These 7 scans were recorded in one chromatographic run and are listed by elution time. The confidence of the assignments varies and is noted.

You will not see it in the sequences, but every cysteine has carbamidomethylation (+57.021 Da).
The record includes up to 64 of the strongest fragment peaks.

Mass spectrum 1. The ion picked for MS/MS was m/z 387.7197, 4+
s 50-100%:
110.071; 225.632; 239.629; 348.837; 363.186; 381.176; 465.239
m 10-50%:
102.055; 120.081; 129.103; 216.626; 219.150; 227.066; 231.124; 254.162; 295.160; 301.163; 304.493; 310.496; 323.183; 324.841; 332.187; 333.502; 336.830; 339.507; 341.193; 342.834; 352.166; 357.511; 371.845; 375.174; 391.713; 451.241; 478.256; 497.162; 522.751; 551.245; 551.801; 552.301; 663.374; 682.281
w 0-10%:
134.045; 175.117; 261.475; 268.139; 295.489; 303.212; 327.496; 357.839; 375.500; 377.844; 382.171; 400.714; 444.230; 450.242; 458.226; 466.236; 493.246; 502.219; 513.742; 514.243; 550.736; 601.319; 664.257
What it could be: {"AKFVVEKAEQDKR": "fairly confident"}
Modifications: none
Intensity explained: 8%
Interpreted peaks:
102.06,immonium E
120.08,immonium F
175.12,y1
303.21,y2
450.24,y11³⁺
493.25,y8-H2O²⁺
551.80,y9²⁺
601.32,y10²⁺

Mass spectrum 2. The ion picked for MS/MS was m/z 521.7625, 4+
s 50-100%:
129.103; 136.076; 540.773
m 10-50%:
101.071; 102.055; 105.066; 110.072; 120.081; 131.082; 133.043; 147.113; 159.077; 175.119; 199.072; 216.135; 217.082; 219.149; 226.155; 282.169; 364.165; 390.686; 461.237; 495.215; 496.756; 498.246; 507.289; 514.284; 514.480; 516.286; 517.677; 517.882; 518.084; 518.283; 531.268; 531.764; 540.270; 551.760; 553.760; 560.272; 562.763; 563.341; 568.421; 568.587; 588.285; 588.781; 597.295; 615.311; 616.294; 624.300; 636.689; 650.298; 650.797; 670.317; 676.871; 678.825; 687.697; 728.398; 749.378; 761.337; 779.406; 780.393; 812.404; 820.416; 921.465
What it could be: {"SASKSPGIYNSATADNKTGSK": "confident"}
Modifications: none
Intensity explained: 40%
Interpreted peaks:
129.10,y1-H2O
131.08,a2
136.08,immonium Y
147.11,y1
159.08,b2
216.14,y2-H2O
461.24,b5
496.76,y10²⁺
531.27,y11-H2O²⁺
540.27,y11²⁺
588.29,y12-H2O²⁺
588.78,y12-NH3²⁺
597.30,y12²⁺
615.31,b7
624.30,b13-NH3²⁺
670.32,y13-NH3²⁺
678.83,y13²⁺
728.40,b8
749.38,y7
812.40,y16²⁺
820.42,y8
921.47,y9

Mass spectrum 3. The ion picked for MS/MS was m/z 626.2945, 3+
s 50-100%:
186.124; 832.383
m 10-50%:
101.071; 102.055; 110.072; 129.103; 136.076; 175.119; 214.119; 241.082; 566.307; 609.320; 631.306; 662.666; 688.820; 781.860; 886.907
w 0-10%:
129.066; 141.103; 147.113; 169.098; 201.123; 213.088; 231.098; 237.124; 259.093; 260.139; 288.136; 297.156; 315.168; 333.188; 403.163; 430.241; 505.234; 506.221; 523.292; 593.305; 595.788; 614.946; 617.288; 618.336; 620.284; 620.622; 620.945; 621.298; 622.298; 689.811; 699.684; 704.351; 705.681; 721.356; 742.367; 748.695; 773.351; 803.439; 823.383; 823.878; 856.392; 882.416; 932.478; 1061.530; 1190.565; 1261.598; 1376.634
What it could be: {"NVTWDAEEEEENKKR": "confident"}
Modifications: none
Intensity explained: 59%
Interpreted peaks:
102.06,immonium E
175.12,y1
186.12,a2
201.12,internal VT
214.12,b2
231.10,internal EE-CO
241.08,internal EE-H2O
259.09,internal EE
260.14,internal TW-CO
288.14,internal TW
297.16,b3-H2O
315.17,b3
403.16,internal TWD
595.79,y9²⁺
620.62,parent-NH3³⁺
622.30,y10-H2O²⁺
631.31,y10²⁺
688.82,y11²⁺
773.35,y12-NH3²⁺
781.86,y12²⁺
803.44,y6
823.38,y13-H2O²⁺
823.88,y13-NH3²⁺
832.38,y13²⁺
932.48,y7
1061.53,y8
1190.57,y9
1261.60,y10
1376.63,y11

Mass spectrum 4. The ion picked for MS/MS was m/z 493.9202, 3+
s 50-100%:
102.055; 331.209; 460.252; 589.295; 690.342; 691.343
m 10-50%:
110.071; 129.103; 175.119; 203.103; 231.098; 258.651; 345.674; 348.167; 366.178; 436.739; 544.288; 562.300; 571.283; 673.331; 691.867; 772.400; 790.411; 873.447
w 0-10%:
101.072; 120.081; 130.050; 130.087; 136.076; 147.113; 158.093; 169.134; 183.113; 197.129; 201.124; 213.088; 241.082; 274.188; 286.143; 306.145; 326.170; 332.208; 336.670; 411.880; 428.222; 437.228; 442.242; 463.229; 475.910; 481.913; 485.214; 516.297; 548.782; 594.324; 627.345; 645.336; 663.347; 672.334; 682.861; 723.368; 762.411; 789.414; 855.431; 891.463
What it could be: {"EVHPVEVTEEGVR": "confident"}
Modifications: none
Intensity explained: 82%
Interpreted peaks:
102.06,a1
110.07,immonium H
158.09,y1-NH3
169.13,internal PV-CO
175.12,y1
197.13,internal PV
201.12,a2
203.10,internal TE-CO
213.09,internal TE-H2O
231.10,internal TE
274.19,y2
286.14,y5-H2O²⁺
326.17,internal PVE
331.21,y3
336.67,y6-H2O²⁺
345.67,y6²⁺
348.17,b3-H2O
366.18,b3
437.23,b8-H2O²⁺
442.24,y4-H2O
460.25,y4
463.23,b4
544.29,b5-H2O
548.78,y10-H2O²⁺
562.30,b5
571.28,y5-H2O
589.30,y5
663.35,a6
672.33,y6-H2O
673.33,b6-H2O
690.34,y6
691.34,b6
762.41,a7
772.40,b7-H2O
789.41,y7
790.41,b7
873.45,b8-H2O
891.46,b8

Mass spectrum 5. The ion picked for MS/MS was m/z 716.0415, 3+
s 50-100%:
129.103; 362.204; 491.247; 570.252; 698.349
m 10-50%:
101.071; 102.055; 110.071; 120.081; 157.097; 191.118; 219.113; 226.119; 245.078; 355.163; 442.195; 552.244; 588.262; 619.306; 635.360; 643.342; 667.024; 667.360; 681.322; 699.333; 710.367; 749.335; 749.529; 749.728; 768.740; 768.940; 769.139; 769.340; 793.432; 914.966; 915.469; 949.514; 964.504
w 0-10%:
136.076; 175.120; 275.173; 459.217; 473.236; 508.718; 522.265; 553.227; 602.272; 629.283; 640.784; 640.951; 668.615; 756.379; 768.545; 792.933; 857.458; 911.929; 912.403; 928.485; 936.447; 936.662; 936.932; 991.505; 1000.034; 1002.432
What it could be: {"FAVDEHNKKQNSLLEFAR": "confident"}
Modifications: none
Intensity explained: 24%
Interpreted peaks:
101.07,immonium Q
102.06,immonium E
110.07,immonium H
120.08,immonium F
175.12,y1
191.12,a2
219.11,b2
522.27,y4
635.36,y5
643.34,y16³⁺
710.37,parent-NH3³⁺
756.38,b13²⁺
792.93,y13²⁺
793.43,y13²⁺ iso1
857.46,y14²⁺
914.97,y15²⁺
915.47,y15²⁺ iso1
949.51,y8
964.50,y16²⁺
991.51,y17-NH3²⁺
1000.03,y17²⁺

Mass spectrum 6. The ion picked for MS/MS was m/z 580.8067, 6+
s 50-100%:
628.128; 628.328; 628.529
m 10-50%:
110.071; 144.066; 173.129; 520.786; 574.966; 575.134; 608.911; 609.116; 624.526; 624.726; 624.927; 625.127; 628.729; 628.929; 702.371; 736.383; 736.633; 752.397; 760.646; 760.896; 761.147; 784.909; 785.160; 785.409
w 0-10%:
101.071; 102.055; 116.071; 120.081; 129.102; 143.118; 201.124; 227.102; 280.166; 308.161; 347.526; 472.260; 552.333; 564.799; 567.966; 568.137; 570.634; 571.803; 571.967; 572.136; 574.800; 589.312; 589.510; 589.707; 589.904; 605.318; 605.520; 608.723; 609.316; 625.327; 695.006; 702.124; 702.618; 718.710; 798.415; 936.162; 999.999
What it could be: {"(ac)-TTVPPHSVQVHTTTHRYEAGVVPPARFEAPR": "tentative"}
Interpreted peaks:
101.07,immonium Q
102.06,immonium E
110.07,immonium H
116.07,a1
120.08,immonium F
144.07,b1
227.10,b2-H2O
347.53,y9³⁺
520.79,y9²⁺
718.71,y19³⁺
752.40,y20³⁺

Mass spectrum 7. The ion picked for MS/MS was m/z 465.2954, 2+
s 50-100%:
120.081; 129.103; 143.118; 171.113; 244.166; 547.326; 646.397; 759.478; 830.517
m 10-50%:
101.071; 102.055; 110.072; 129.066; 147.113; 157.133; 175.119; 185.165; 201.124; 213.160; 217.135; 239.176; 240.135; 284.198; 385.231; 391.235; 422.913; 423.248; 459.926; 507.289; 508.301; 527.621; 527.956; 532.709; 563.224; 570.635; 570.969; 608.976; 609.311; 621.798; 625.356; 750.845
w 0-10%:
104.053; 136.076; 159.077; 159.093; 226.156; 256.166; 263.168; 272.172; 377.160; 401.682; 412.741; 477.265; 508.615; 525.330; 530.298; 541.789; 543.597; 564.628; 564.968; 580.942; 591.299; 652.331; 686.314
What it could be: {"VAIVGVFPK": "confident"}
Modifications: none
Intensity explained: 57%
Interpreted peaks:
120.08,immonium F
129.10,y1-H2O
143.12,a2
147.11,y1
171.11,b2
185.17,internal IV-CO
213.16,internal IV
226.16,y2-H2O
244.17,y2
256.17,internal VGV
284.20,b3
391.24,y3
530.30,y5-NH3
547.33,y5
646.40,y6
759.48,y7
830.52,y8

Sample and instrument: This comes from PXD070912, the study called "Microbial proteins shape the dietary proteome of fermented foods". The sample: material: tempeh; extract: SDS lysate, S-Trap tryptic peptides. The protein sample was treated with trypsin for digestion. The instrument was Orbitrap Exploris 480, and the fragmentation method was HCD.